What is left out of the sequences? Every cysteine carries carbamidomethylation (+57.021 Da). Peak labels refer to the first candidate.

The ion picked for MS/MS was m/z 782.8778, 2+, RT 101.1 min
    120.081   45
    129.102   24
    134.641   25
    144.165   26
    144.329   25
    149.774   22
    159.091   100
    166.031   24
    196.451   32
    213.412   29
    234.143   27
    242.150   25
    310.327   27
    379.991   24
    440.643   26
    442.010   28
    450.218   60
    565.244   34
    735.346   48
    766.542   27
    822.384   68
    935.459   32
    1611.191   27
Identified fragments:
immonium W 159.091
y8 822.384
y4 450.218
y7 735.346
y5 565.244
y9 935.459
y2 234.143
y1-H2O 129.102
First choice: WSQDLLSGLDSESK
Confidence: 90%
PTMs: none | Precursor error: -0.4 ppm | Share of listed intensity explained: 49% | Backbone bonds with an ion: 6 of 13 | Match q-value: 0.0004 | Protein match: Zinc finger protein 185 with LIM domain (znf185, A0A671VRK1) | Neutral mass: 1563.741 Da

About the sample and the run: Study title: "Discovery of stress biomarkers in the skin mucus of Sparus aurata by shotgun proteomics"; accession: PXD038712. The sample was taken from Sparus aurata. Recorded for this sample: material: skin mucus; treatment: hypoxia. The proteins had been digested by trypsin. The instrument used was Q Exactive.